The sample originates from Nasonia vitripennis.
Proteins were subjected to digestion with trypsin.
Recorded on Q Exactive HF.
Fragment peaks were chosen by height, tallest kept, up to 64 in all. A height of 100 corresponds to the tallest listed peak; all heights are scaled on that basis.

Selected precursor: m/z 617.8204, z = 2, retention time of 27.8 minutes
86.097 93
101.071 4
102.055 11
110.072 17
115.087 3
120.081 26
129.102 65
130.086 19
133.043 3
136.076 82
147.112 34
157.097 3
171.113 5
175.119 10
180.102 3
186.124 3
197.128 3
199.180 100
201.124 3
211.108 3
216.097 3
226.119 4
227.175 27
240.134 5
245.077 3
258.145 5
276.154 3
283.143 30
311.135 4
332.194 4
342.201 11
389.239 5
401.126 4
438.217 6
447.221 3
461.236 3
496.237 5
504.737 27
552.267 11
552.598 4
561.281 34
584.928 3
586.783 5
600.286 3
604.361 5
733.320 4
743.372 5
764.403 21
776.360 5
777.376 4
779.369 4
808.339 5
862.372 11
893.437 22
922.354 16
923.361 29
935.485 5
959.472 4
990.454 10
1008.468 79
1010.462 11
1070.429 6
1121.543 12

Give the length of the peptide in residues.
Number of residues: 10.

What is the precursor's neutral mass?
(m/z − 1.00728) × 2 = 1233.626 Da.

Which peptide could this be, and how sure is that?
LLDEC(+57.02)SKLEK (99%)

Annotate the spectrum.
147.112 (y1); 276.154 (y2); 389.239 (y3); 604.361 (y5); 764.403 (y6); 893.437 (y7); 447.221 (y7^2+); 1008.468 (y8); 504.737 (y8^2+); 1121.543 (y9); 561.281 (y9^2+); 227.175 (b2); 342.201 (b3); 959.472 (b8); 129.102 (y1-H2O); 130.086 (y1-NH3); 258.145 (y2-H2O); 438.217 (y7-H2O^2+); 990.454 (y8-H2O); 552.267 (y9-H2O^2+); 199.180 (a2); 245.077 (internal DE); 86.097 (Imm-L/I); 102.055 (Imm-E); 133.043 (Imm-C(cam))

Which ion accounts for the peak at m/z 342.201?
The ion at m/z 342.201 is b3, corresponding to the first 3 residues (LLD), charge 1+.

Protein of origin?
Bifunctional glutamate/proline--tRNA ligase (A0A7M7QFY7), residues 1510 to 1519.